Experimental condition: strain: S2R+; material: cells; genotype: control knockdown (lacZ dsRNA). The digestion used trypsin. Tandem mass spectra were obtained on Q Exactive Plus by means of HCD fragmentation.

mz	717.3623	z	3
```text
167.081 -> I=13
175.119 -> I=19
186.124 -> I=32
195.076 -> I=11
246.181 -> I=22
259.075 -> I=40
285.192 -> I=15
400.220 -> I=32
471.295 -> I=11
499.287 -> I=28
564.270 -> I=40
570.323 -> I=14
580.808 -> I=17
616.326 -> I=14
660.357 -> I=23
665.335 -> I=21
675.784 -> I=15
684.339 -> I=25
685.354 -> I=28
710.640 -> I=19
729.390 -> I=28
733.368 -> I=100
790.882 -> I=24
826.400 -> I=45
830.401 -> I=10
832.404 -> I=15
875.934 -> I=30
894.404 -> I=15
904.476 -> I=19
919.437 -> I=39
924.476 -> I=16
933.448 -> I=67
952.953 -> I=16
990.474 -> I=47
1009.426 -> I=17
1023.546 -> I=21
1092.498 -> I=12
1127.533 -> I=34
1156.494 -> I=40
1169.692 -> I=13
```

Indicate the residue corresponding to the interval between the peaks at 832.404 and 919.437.
Gap of 87.033 observed, consistent with residue mass 87.032 for serine (S).

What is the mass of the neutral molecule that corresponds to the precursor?
Applying (m/z − 1.00728) × 3 yields 2149.065 Da.

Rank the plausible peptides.
#1 VGKDVADPAAVHASGN(+0.98)GLDEVK [0.95]

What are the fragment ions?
[(733.368, "y15(2+)"), (933.448, "y19(2+)"), (990.474, "y10"), (826.400, "y17(2+)"), (564.270, "y11(2+)"), (919.437, "y9"), (1127.533, "y11"), (400.220, "b4"), (186.124, "int GK"), (875.934, "y18(2+)"), (685.354, "b7"), (499.287, "b5"), (684.339, "y21(3+)"), (790.882, "y16(2+)"), (660.357, "y6"), (246.181, "y2"), (1023.546, "b11"), (665.335, "y20(3+)"), (580.808, "b12(2+)"), (952.953, "b20(2+)"), (924.476, "b10"), (832.404, "y8"), (285.192, "b3"), (616.326, "b13(2+)"), (570.323, "b6"), (471.295, "a5")]